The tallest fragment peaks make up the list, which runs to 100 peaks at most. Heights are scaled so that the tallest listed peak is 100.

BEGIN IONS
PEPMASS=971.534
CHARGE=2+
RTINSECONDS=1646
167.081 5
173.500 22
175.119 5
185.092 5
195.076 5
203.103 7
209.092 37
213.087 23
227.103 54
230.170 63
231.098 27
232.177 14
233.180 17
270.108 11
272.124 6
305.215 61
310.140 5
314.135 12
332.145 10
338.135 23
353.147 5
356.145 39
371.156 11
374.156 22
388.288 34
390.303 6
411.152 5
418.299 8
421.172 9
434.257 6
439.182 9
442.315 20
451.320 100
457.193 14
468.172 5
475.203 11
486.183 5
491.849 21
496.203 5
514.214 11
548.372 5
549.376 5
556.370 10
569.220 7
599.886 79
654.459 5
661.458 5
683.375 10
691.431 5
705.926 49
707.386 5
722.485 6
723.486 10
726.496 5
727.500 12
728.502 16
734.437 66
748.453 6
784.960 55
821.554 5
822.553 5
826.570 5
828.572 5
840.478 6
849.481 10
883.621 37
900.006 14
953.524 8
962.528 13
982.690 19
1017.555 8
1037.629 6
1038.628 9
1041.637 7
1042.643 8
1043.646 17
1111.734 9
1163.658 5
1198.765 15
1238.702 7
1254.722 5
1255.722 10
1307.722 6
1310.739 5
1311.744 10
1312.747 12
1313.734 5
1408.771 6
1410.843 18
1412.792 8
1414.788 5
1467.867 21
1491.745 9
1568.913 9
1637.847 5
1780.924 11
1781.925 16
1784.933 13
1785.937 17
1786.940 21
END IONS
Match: [Acetyl]-TTETGPDSEVK[TMTpro]K[TMTpro], high, 99%
Molecular formula: C71[13C]14H142N16[15N]4O30
Intensity explained: 46%
Backbone bonds with an ion: 10 of 11
Measured neutral mass: 1941.053 Da
Order not fixed by the main ion series: P6-D7
What each peak is:
227.103: b2-H2O
270.108: internal GPD
305.215: tag ion
314.135: internal TET-H2O
332.145: internal TET
356.145: b3-H2O
371.156: internal TGPD
374.156: b3
451.320: y1
457.193: b4-H2O
475.203: b4
514.214: b5-H2O
705.926: y7^2+
734.437: y8^2+
748.453: internal SEVK[TMTpro]
784.960: y9^2+
840.478: y10-H2O^2+
849.481: y10^2+
883.621: y2
900.006: y11^2+
962.528: prec-H2O^2+
982.690: y3
1111.734: y4
1198.765: y5
1410.843: y7
1467.867: y8
1491.745: b11
1568.913: y9

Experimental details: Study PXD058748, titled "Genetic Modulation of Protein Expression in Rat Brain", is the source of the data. The specimen is from Rattus norvegicus. The sample: material: whole brain. Proteins were subjected to digestion with trypsin. Acquired on Orbitrap Fusion with HCD.